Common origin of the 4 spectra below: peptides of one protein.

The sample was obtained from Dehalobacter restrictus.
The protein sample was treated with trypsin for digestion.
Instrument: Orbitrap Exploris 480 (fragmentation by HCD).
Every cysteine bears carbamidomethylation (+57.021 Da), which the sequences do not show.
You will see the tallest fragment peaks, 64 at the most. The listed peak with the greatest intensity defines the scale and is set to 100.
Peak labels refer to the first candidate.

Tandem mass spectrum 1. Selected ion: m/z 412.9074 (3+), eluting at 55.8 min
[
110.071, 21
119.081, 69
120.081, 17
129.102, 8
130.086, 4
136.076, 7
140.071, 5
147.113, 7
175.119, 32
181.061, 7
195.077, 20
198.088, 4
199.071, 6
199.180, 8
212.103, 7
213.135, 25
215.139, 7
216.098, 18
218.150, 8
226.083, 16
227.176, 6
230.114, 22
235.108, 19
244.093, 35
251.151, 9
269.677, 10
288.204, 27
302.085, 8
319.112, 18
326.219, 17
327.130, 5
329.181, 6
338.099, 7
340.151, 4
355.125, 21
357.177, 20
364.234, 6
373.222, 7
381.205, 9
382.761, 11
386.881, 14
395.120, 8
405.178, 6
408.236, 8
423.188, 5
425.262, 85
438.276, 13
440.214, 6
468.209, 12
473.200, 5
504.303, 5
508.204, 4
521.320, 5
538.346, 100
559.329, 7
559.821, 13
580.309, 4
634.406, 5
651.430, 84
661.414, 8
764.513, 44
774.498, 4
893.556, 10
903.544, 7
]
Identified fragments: 175.119 y1 +R, 288.204 y2 +L, 425.262 y3 +H, 213.135 y3²⁺, 538.346 y4 +L, 269.677 y4²⁺, 651.430 y5 +L, 326.219 y5²⁺, 764.513 y6 +L, 382.761 y6²⁺, 893.556 y7 +E, 504.303 y8²⁺ +N, 230.114 b2 +TQ, 473.200 b4 +NE, 408.236 y3-NH3, 521.320 y4-NH3, 634.406 y5-NH3, 438.276 y7-H2O²⁺, 559.329 y9-H2O²⁺, 559.821 y9-NH3²⁺, 212.103 b2-H2O, 327.130 b3-NH3, 199.180 internal-LL-CO, 216.098 internal-NE-CO, 226.083 internal-NE-H2O, 227.176 internal-LL, 244.093 internal-NE, 251.151 internal-LH, 357.177 internal-NEL, 364.234 internal-LLH, 110.071 Imm-H
Possible identities:
#1 TQNELLLHLR, 0.99

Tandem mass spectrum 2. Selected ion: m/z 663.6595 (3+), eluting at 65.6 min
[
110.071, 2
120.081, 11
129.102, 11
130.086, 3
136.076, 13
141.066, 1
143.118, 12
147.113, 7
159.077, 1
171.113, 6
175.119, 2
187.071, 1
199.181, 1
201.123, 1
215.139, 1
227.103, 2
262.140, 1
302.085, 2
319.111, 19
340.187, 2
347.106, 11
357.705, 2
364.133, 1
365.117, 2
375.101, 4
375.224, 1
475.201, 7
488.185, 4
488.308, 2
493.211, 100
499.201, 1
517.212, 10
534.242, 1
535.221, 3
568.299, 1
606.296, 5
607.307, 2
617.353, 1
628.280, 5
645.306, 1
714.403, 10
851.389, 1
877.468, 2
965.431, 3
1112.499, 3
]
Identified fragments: 147.113 y1 +K, 262.140 y2 +D, 375.224 y3 +L, 488.308 y4 +I, 617.353 y5 +E, 714.403 y6 +P, 357.705 y6²⁺, 877.468 y7 +Y, 187.071 b2 +GE, 851.389 b8, 965.431 b9 +N, 1112.499 b10 +F, 129.102 y1-H2O, 130.086 y1-NH3, 159.077 a2, 340.187 internal-PEI, 568.299 internal-PEILD, 110.071 Imm-H, 120.081 Imm-F, 136.076 Imm-Y
Possible identities:
#1 GEGLHIDENFYPEILDK, 0.99

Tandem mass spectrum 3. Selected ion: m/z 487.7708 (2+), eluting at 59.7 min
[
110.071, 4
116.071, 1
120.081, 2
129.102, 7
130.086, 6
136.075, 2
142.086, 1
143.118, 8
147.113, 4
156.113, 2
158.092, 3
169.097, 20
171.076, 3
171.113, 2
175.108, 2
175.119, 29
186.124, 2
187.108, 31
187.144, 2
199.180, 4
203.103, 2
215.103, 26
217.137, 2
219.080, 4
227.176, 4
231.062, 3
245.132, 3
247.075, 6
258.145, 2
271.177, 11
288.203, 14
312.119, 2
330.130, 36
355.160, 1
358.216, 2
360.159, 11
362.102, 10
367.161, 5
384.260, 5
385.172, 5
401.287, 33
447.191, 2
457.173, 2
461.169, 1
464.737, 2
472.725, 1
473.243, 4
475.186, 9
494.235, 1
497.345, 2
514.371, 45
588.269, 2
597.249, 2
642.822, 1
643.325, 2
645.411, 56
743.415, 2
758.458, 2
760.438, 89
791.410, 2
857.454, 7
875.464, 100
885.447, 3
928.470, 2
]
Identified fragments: 175.119 y1 +R, 288.203 y2 +I, 401.287 y3 +I, 514.371 y4 +L, 645.411 y5 +M, 760.438 y6 +D, 875.464 y7 +D, 215.103 b2 +VD, 330.130 b3 +D, 461.169 b4 +M, 158.092 y1-NH3, 271.177 y2-NH3, 384.260 y3-NH3, 497.345 y4-NH3, 743.415 y6-NH3, 857.454 y7-H2O, 312.119 b3-H2O, 187.108 a2, 199.180 internal-LI-CO, 217.137 internal-ML-CO, 219.080 internal-DM-CO, 227.176 internal-LI, 231.062 internal-DD, 245.132 internal-ML, 247.075 internal-DM, 358.216 internal-MLI, 360.159 internal-DML, 362.102 internal-DDM, 473.243 internal-DMLI, 475.186 internal-DDML
Possible identities:
#1 VDDMLIIR, 0.99

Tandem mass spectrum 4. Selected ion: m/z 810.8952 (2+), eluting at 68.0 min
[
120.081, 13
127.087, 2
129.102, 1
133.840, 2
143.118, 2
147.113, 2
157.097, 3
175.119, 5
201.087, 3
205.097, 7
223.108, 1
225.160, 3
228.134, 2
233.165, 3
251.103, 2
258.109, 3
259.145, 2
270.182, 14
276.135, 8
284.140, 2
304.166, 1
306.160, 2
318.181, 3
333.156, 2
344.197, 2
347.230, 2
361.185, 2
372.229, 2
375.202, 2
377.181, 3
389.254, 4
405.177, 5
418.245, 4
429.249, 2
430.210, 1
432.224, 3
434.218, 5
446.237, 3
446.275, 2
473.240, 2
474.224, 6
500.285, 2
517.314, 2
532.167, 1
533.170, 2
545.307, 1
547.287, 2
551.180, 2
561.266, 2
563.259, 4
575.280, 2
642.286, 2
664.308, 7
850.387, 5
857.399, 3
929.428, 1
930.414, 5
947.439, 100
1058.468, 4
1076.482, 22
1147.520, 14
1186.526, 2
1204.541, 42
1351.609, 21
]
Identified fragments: 175.119 y1 +R, 306.160 y2 +M, 434.218 y3 +Q, 563.259 y4 +E, 664.308 y5 +T, 850.387 y6 +W, 947.439 y7 +P, 474.224 y7²⁺, 1076.482 y8 +E, 1147.520 y9 +A, 1204.541 y10 +G, 1351.609 y11 +F, 157.097 b2 +VG, 270.182 b3 +I, 545.307 b6 +FGA, 929.428 y7-H2O, 930.414 y7-NH3, 1058.468 y8-H2O, 1186.526 y10-H2O, 129.102 a2, 517.314 a6, 201.087 internal-AE, 205.097 internal-FG, 258.109 internal-EQ, 276.135 internal-FGA, 284.140 internal-PW, 318.181 internal-GIF, 375.202 internal-GIFG, 405.177 internal-FGAE, 642.286 internal-PWTEQ, 120.081 Imm-F
Possible identities:
#1 VGIFGAEPWTEQMR, 0.99

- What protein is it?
  Phenylacetate-coenzyme A ligase (GQ588_11140, A0A857DII4).

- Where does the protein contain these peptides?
  TQNELLLHLR (2-11), VGIFGAEPWTEQMR (193-206), GEGLHIDENFYPEILDK (238-254), VDDMLIIR (311-318).

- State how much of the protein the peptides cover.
  49 of its 421 residues (12%).